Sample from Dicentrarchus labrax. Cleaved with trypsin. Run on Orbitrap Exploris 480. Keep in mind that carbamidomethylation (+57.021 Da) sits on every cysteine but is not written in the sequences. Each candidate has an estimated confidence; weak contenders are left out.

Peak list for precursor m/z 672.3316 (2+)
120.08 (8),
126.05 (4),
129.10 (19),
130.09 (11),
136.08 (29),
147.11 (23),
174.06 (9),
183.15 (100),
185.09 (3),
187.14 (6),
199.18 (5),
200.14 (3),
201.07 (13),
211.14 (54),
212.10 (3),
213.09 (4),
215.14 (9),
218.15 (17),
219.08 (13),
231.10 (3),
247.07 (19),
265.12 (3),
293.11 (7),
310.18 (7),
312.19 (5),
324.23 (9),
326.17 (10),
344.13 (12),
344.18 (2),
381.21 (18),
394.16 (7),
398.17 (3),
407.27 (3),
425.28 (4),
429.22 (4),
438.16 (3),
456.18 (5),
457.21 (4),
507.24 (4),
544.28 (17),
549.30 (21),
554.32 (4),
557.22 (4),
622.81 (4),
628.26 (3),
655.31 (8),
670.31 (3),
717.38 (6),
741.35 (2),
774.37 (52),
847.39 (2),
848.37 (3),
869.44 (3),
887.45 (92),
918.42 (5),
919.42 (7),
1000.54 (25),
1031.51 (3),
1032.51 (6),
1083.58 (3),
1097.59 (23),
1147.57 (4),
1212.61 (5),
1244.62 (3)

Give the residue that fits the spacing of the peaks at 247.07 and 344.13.
That is a gap of 97.06, so it matches proline (P) (residue mass 97.05).

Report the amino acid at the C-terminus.
K = lysine.

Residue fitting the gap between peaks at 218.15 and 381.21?
With a residue mass of 163.06, tyrosine (Y) matches the gap of 163.06.

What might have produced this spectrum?
MDPIITEYYAK
Estimated probability: 99%
Runners-up: none in contention

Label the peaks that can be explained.
129.10 = y1-H2O | 130.09 = y1-NH3 | 136.08 = Imm-Y | 147.11 = y1 | 183.15 = int PI-CO | 185.09 = int DP-CO | 187.14 = int IT-CO | 200.14 = y2-H2O | 211.14 = int PI | 213.09 = int DP | 215.14 = int IT | 218.15 = y2 | 219.08 = a2 | 231.10 = int TE | 247.07 = b2 | 265.12 = int EY-CO | 293.11 = int EY | 324.23 = int PII | 326.17 = int DPI | 344.13 = b3 | 344.18 = int ITE | 381.21 = y3 | 394.16 = int TEY | 425.28 = int PIIT | 429.22 = a4 | 438.16 = int EYY-H2O | 456.18 = int EYY | 457.21 = b4 | 507.24 = int ITEY | 544.28 = y4 | 549.30 = y9^2+ | 554.32 = int PIITE | 557.22 = int TEYY | 655.31 = y5-H2O | 717.38 = int PIITEY | 774.37 = y6 | 869.44 = y7-H2O | 887.45 = y7 | 1000.54 = y8 | 1097.59 = y9 | 1212.61 = y10

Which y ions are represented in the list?
y1, y2, y3, y4, y6, y7, y8, y9 and y10.

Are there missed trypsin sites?
No, none.

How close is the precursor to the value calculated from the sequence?
The error is +0.6 ppm relative to the theoretical m/z of 672.3312.